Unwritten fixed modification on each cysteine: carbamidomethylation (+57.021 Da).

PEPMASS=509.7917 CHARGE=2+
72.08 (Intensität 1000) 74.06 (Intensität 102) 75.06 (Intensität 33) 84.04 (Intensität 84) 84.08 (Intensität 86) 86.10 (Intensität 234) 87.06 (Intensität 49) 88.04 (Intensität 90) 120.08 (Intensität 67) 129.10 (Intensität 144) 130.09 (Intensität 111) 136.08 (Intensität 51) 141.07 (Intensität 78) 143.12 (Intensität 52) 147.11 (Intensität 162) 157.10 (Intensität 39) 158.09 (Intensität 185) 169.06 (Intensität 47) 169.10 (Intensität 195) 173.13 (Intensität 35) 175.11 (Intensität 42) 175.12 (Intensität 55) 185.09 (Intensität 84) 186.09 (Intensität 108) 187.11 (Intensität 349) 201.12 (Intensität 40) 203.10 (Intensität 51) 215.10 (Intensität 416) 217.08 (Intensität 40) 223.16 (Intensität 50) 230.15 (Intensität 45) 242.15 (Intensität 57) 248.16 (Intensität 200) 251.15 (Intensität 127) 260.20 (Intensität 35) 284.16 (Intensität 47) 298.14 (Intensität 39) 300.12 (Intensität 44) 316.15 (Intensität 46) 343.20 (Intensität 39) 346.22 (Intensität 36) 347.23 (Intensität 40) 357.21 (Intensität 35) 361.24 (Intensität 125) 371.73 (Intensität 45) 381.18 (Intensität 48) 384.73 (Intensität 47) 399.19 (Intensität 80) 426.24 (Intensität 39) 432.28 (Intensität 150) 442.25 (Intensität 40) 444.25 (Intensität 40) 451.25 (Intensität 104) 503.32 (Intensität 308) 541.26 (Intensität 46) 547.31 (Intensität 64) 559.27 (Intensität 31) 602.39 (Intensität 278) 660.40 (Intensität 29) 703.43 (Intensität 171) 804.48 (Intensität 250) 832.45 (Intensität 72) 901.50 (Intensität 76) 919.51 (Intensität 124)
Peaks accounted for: [(72.08, "Imm-V"), (74.06, "Imm-T"), (84.08, "Imm-K-17"), (86.10, "Imm-L/I"), (88.04, "Imm-D"), (129.10, "y1-18"), (130.09, "y1-17"), (147.11, "y1"), (173.13, "int TV-28"), (175.11, "int TT-28"), (185.09, "int TT-18"), (187.11, "a2"), (201.12, "int TV"), (203.10, "int TT"), (215.10, "b2"), (217.08, "int DT"), (230.15, "y2-18"), (242.15, "int VAA"), (248.16, "y2"), (298.14, "b3-18"), (316.15, "b3"), (343.20, "int TVAA"), (357.21, "int AALT"), (361.24, "y3"), (399.19, "b4-18"), (432.28, "y4"), (451.25, "y9-18^2+"), (503.32, "y5"), (602.39, "y6"), (703.43, "y7"), (804.48, "y8"), (901.50, "y9-18"), (919.51, "y9")]
Suggested sequence: VDTTVAALTK (firm, 99%)
Modifications: none; Formula: C44H79N11O16; Share of listed intensity explained: 73%; Source protein: Putative lipoprotein (PBR_1964, D8DWD4); Protein's organism: Segatella baroniae; Precursor neutral mass: 1017.569 Da; Residues whose order the peaks leave open: none

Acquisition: Source organism: Segatella baroniae B14. Conditions of this sample: strain: B14; material: cells; medium: M2-B. The proteins had been digested by trypsin. Instrument: Q Exactive HF; fragmentation: HCD.